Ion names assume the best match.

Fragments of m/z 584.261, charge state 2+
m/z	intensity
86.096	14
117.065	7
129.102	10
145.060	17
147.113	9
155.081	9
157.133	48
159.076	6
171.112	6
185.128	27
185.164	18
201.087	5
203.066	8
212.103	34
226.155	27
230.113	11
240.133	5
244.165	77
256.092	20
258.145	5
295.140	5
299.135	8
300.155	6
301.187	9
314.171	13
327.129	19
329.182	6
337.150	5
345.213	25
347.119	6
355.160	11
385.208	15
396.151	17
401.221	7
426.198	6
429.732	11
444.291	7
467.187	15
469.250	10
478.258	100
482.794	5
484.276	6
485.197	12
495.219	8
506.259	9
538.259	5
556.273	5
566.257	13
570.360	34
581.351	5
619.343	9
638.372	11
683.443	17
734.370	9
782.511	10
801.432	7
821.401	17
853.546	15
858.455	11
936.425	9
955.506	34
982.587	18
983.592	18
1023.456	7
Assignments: 147.113 is y(1)+; 244.165 is y(2)+; 506.259 is y(4)+; 619.343 is y(5)+; 734.370 is y(6)+; 821.401 is y(7)+; 936.425 is y(8)+; 1023.456 is y(9)+; 145.060 is b(2)+; 347.119 is b(4)+; 129.102 is y(1)-H2O+; 226.155 is y(2)-H2O+; 117.065 is a(2)+; 86.096 is L/I immonium
Proposed sequence: SGSDSDIFDPK
Confidence: 99%
Modifications: none
Chemical formula: C49H74N12O21
Monoisotopic mass: 1166.5091 Da
Share of listed intensity explained: 24%
Precursor neutral mass: 1166.507 Da
Order not shown by the fragments: S1-G2, F8-D9
Likely interfering peptide: AIEAVLPKPTK (2+), giving 185.128 is b(2)+; 314.171 is b(3)+; 345.213 is y(3)+; 385.208 is b(4)+; 484.276 is b(5)+; 570.360 is y(5)+; 683.443 is y(6)+; 782.511 is y(7)+; 853.546 is y(8)+; 982.587 is y(9)+

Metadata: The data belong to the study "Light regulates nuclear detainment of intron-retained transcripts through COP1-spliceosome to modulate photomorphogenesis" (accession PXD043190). Organism: Arabidopsis thaliana. Sample conditions: genotype: DCS2 overexpression (YFP tag); treatment: immunoprecipitation bait DCS2 (YFP tag). The proteins underwent trypsin digestion. The peptide ions were fragmented by HCD; the mass spectrometer was Orbitrap Fusion.